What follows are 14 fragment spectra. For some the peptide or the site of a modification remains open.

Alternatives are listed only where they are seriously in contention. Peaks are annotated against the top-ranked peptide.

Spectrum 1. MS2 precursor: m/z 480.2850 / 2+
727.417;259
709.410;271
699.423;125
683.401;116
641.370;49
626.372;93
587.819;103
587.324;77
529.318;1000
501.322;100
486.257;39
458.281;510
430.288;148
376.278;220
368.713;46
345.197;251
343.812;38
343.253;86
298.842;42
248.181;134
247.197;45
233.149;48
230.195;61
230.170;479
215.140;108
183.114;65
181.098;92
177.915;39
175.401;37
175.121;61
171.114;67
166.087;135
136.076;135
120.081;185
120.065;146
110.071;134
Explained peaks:
120.065  y1
233.149  y2
345.197  b1
458.281  b2
529.318  b3
626.372  b4
727.417  b5
215.140  y2-H2O
709.410  b5-H2O
430.288  a2
501.322  a3
699.423  a5
230.170  whole tag
Call: (+229.16)-DIAPTLT - 99%
Share of listed intensity explained: 64%; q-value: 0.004; Observed mass: 958.555 Da

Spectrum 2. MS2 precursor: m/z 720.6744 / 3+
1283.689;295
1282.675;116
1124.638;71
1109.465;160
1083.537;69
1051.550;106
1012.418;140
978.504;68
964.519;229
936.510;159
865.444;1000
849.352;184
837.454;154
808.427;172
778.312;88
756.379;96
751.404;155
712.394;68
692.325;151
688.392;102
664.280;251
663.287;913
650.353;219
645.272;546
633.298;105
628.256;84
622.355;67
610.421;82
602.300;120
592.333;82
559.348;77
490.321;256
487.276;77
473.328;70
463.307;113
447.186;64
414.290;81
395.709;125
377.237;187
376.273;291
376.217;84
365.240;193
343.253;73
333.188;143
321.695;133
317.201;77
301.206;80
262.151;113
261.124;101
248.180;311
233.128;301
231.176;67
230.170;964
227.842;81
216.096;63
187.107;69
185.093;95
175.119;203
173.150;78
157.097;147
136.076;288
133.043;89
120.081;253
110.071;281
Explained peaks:
175.119  y1
663.287  y5
778.312  y6
849.352  y7
1012.418  y8
1109.465  y9
377.237  b1
490.321  b2
650.353  b3
751.404  b4
808.427  b5
865.444  b6
964.519  b7
1051.550  b8
645.272  y5-H2O
622.355  a3
837.454  a6
157.097  int(GV)
185.093  int(SP)
187.107  int(VS)
216.096  int(NT)
233.128  int(PY-CO)
261.124  int(PY)
447.186  int(PYAD)
120.081  imm(F)
133.043  imm(C(cam))
136.076  imm(Y)
230.170  whole tag
231.176  whole tag iso1
Call: (+229.16)-FLC(+57.02)TGGVSPYADP(+15.99)NTC(+57.02)R - 70%
Observed mass: 2159.001 Da

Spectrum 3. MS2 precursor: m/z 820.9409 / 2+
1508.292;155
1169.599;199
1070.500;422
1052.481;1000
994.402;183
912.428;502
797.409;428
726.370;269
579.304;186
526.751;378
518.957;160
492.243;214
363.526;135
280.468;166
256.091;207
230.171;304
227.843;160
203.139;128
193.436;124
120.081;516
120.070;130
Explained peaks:
203.139  y2
579.304  b3
726.370  b4
797.409  b5
912.428  b6
1070.500  b8
1052.481  b8-H2O
120.081  imm(F)
230.171  whole tag
Call: (+229.16)-FDSFADASVLGVLA - 90%
Share of listed intensity explained: 63%; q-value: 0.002; Observed mass: 1639.867 Da

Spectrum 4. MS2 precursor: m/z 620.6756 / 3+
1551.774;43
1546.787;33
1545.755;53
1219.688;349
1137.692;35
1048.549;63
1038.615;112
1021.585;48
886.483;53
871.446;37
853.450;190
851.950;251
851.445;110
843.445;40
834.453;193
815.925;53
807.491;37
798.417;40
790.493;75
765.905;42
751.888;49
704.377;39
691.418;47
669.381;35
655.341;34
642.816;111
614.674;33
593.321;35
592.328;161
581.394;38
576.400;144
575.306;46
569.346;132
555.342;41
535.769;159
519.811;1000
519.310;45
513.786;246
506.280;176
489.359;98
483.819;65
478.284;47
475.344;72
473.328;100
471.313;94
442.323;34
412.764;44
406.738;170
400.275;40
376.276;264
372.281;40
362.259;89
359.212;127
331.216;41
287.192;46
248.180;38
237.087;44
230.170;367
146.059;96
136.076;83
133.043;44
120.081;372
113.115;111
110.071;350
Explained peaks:
376.276  y1
489.359  y2
576.400  y3
691.418  y4
790.493  y5
513.786  y7++
287.192  b1
400.275  b2
471.313  b3
834.453  b6
372.281  a2
614.674  precursor-H2O+++
120.081  imm(F)
230.170  whole tag
Call: (+229.16)-GLAFTDVDVDSIK(+229.16), carrying a sodium ion in place of a proton (+21.982 Da) at an undetermined site - 90%
Observed mass: 1859.005 Da

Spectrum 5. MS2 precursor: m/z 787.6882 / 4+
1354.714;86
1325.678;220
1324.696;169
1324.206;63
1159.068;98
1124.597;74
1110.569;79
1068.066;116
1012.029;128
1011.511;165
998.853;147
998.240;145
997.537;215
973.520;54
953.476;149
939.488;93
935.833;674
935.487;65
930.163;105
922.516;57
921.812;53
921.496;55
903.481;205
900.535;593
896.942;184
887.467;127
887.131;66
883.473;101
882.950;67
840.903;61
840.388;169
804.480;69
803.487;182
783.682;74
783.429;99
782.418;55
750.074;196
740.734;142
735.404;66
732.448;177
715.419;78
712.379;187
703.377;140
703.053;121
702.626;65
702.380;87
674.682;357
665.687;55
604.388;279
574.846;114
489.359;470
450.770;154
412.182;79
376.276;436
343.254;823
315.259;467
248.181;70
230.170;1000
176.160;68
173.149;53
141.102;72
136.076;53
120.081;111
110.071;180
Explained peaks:
376.276  y1
489.359  y2
604.388  y3
732.448  y4
803.487  y5
900.535  y6
450.770  y6++
1354.714  y19++
903.481  y19+++
935.833  y20+++
343.254  b1
1011.511  b13++
1068.066  b14++
1124.597  b15++
715.419  y4-NH3
1110.569  b8-H2O
315.259  a1
783.429  precursor-NH3++++
412.182  int(PAQD)
230.170  whole tag
783.682  precursor-NH3++++ iso1
Call: (+229.16)-LPPTTTC(+57.02)QQQK(+229.16)EELLPAQDIK(+229.16) and a sodium ion in place of a proton (+21.982 Da), position not fixed by the fragments - 90%
Observed mass: 3146.724 Da

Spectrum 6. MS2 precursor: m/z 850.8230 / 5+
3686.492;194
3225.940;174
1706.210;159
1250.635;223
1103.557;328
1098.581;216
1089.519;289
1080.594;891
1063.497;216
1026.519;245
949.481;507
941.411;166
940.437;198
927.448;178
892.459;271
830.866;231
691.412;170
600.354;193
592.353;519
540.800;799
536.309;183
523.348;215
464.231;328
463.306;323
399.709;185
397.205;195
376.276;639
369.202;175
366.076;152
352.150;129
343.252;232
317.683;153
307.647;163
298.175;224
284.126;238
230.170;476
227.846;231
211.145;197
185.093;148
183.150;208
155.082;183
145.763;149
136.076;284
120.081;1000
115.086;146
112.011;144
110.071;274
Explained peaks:
376.276  y1
523.348  y2
1080.594  y7
540.800  y7++
343.252  b1
600.354  b3
892.459  b5
949.481  b6
1103.557  b8
1250.635  b9
155.082  int(GP)
183.150  int(PL-CO)
211.145  int(PL)
284.126  int(EGP)
110.071  imm(H)
120.081  imm(F)
136.076  imm(Y)
230.170  whole tag
Call: (+229.16)-LEQYEGPGFC(+57.02)GPLAPGTGGPFTTC(+57.02)HAHVPPESFFK(+229.16) isolated at M+2 - 90%
Share of listed intensity explained: 54%; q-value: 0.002; Observed mass: 4249.079 Da (M+2 peak)

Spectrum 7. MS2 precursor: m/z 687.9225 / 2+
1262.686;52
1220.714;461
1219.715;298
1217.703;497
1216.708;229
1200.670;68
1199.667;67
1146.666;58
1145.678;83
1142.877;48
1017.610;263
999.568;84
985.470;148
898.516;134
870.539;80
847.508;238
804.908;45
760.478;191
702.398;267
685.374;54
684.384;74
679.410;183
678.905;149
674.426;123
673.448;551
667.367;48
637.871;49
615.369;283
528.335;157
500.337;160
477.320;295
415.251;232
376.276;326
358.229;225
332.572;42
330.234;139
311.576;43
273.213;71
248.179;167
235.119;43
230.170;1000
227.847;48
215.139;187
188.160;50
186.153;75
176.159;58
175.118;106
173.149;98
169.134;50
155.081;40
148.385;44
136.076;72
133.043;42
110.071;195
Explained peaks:
376.276  y1
477.320  y2
673.448  y4
760.478  y5
847.508  y6
1017.610  y8
358.229  b1
415.251  b2
528.335  b3
615.369  b4
702.398  b5
898.516  b7
999.568  b8
684.384  b5-H2O
685.374  b5-NH3
330.234  a1
500.337  a3
679.410  precursor-NH3++
230.170  whole tag
Call: (+229.16)-QGLSSPVTK(+229.16) - 99%
Share of listed intensity explained: 55%; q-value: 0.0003; Observed mass: 1373.830 Da

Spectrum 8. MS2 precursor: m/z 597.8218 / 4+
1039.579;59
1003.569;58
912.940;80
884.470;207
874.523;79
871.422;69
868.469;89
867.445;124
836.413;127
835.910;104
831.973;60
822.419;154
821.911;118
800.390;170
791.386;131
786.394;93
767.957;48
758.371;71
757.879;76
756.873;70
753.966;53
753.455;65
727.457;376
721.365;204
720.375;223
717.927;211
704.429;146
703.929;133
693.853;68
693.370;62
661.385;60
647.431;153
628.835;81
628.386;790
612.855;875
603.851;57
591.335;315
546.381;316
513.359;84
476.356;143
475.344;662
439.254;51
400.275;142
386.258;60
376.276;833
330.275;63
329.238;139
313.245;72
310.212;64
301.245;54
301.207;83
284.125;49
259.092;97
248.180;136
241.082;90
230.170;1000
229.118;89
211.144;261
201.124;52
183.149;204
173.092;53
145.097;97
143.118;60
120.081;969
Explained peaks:
376.276  y1
475.344  y2
546.381  y3
647.431  y4
628.835  y11++
757.879  y13++
301.207  b1
400.275  b2
513.359  b3
628.386  b4
727.457  b5
874.523  b6
1003.569  b7
145.097  int(AT-CO)
173.092  int(AT)
201.124  int(LD-CO)
229.118  int(LD)
241.082  int(EE-H2O)
259.092  int(EE)
120.081  imm(F)
230.170  whole tag
Call: (+229.16)-AVLDVFEEGTEASAATAVK(+229.16) with a sodium ion in place of a proton (+21.982 Da); the site is not settled - 90%
Observed mass: 2387.258 Da

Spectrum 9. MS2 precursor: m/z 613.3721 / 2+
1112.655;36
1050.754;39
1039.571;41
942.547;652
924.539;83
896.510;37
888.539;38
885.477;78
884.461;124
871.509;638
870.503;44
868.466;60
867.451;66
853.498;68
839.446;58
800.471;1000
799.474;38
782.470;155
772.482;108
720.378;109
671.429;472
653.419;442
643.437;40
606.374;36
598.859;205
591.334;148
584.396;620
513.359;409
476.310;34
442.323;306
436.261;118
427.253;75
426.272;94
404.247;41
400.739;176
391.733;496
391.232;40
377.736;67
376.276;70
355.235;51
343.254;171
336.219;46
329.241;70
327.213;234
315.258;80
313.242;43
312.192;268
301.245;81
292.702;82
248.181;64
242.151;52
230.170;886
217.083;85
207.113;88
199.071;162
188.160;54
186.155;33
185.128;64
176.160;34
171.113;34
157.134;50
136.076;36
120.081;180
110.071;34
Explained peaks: nothing assigned
Call: unassigned
Observed mass: 1224.730 Da

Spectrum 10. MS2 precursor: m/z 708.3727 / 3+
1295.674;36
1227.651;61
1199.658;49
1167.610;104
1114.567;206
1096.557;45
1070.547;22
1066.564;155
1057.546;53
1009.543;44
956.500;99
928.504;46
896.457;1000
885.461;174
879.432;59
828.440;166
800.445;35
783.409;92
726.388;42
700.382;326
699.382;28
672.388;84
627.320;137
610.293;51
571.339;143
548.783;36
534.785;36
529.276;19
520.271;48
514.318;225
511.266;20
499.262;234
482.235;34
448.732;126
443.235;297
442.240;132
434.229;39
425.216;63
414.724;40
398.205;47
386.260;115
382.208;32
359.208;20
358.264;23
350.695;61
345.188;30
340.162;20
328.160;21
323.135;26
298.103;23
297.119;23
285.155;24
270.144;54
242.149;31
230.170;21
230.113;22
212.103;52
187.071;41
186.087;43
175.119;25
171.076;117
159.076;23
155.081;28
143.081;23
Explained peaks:
175.119  y1
345.188  y3
442.240  y4
499.262  y5
627.320  y6
726.388  y7
783.409  y8
896.457  y9
448.732  y9++
1009.543  y10
1066.564  y11
1167.610  y12
1295.674  y14
386.260  b2
514.318  b3
571.339  b4
700.382  b5
828.440  b6
885.461  b7
956.500  b8
1057.546  b9
1114.567  b10
1227.651  b11
328.160  y3-NH3
425.216  y4-NH3
482.235  y5-NH3
610.293  y6-NH3
879.432  y9-NH3
1096.557  b10-H2O
358.264  a2
672.388  a5
800.445  a6
928.504  a8
1199.658  a11
143.081  int(P(+15.99)G-CO)
155.081  int(GP)
159.076  int(TG)
171.076  int(P(+15.99)G)
186.087  int(QG)
187.071  int(GE)
212.103  int(GAT-H2O)
230.113  int(GAT)
270.144  int(P(+15.99)GV)
285.155  int(VQG)
382.208  int(VQGP)
398.205  int(P(+15.99)GVQ)
230.170  whole tag
Call: (+229.16)-GVQGEQGATGLP(+15.99)GVQGPP(+15.99)GR - 75%
Observed mass: 2122.096 Da

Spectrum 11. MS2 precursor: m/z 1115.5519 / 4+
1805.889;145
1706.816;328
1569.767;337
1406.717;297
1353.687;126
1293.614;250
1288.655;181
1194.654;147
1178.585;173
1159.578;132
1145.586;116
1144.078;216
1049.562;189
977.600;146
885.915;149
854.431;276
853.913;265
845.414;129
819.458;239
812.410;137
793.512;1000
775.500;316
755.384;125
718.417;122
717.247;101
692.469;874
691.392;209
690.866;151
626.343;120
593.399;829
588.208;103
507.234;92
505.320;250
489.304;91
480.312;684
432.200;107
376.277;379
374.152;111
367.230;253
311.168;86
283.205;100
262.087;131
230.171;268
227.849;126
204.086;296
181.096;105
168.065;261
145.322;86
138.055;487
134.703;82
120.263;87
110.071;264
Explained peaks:
376.277  y1
505.320  y2
691.392  y3
819.458  y4
1049.562  y6
1178.585  y7
1293.614  y8
1406.717  y9
1569.767  y10
1706.816  y11
853.913  y11++
1805.889  y12
1144.078  y17++
1288.655  y20++
367.230  b1
480.312  b2
593.399  b3
692.469  b4
793.512  b5
977.600  b7
489.304  b7++
1194.654  b9
626.343  b10++
690.866  b11++
755.384  b12++
812.410  b13++
885.915  b14++
845.414  y11-NH3++
775.500  b5-H2O
262.087  int(NM(+15.99))
588.208  int(PSGC(+57.02)GE)
110.071  imm(H)
230.171  whole tag
Call: (+229.16)-HLIVTPSGC(+57.02)GEQ(+0.98)NM(+15.99)IGMTPTVIAVHYLDETEQWEK(+229.16) - 65% / (+229.16)-HLIVTPSGC(+57.02)GEQN(+0.98)M(+15.99)IGMTPTVIAVHYLDETEQWEK(+229.16) - 25%
Observed mass: 4458.178 Da

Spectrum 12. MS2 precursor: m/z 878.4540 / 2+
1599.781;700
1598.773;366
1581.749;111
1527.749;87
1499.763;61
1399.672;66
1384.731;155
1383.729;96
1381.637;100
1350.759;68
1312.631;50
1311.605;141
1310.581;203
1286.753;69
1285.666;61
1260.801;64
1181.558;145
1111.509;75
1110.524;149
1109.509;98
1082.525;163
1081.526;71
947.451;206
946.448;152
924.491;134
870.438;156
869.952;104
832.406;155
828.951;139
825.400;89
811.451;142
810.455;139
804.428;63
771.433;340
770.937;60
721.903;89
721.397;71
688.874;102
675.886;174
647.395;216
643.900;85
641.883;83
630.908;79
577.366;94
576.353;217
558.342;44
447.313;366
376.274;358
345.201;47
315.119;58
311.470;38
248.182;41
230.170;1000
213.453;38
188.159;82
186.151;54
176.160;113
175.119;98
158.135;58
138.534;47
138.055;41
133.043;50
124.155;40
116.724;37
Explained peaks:
376.274  y1
447.313  y2
576.353  y3
647.395  y4
810.455  y5
924.491  y6
1312.631  y8
345.201  b1
832.406  b4
946.448  b5
1109.509  b6
558.342  y3-H2O
133.043  imm(C(cam))
230.170  whole tag
Call: (+229.16)-DVC(+57.02)K(+100.02)NYAEAK(+229.16) - 90%
Share of listed intensity explained: 34%; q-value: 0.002; Observed mass: 1754.893 Da

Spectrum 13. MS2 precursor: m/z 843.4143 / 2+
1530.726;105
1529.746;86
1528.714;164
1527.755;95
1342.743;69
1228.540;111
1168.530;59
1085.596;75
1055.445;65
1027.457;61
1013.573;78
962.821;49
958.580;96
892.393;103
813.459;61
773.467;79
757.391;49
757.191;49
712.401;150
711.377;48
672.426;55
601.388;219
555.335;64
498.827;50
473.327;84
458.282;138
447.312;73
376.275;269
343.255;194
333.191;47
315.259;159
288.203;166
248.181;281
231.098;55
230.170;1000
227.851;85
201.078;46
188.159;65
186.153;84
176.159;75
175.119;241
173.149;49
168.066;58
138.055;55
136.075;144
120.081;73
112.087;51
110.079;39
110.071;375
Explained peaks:
175.119  y1
288.203  y2
1228.540  y9
343.255  b1
458.282  b2
892.393  b5
1055.445  b6
1168.530  b7
315.259  a1
1027.457  a6
112.087  imm(R-NH3)
136.075  imm(Y)
230.170  whole tag
Call: (+229.16)-LDC(+57.02)C(+57.02)NYITELR - 99%
Share of listed intensity explained: 42%; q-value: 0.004; Observed mass: 1684.814 Da

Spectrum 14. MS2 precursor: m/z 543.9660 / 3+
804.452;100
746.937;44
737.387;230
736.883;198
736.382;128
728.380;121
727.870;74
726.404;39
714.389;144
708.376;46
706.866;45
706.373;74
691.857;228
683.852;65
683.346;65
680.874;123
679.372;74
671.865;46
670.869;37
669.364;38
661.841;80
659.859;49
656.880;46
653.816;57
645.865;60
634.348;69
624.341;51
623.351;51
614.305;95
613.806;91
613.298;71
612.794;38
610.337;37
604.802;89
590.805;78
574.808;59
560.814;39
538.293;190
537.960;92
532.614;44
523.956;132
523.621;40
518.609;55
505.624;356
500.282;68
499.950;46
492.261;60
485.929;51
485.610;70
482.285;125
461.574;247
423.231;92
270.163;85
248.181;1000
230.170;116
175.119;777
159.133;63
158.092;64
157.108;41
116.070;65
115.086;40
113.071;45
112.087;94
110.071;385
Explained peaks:
175.119  y1
482.285  y4
574.808  b6++
624.341  b7++
659.859  b8++
157.108  y1-H2O
158.092  y1-NH3
623.351  y9-H2O++
537.960  precursor-H2O+++
538.293  precursor-NH3+++
110.071  imm(H)
112.087  imm(R-NH3)
230.170  whole tag
Call: (+229.16)-DAHK(+229.16)SEVAHR and a sodium ion in place of a proton (+21.982 Da), position not fixed by the fragments - 30%
Observed mass: 1628.876 Da

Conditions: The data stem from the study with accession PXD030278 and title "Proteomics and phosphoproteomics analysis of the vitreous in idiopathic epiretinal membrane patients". The sample under study is from Homo sapiens. Experimental condition: material: vitreous humor. Protein cleavage by trypsin. Which instrument and fragmentation? Orbitrap Exploris 480 and HCD.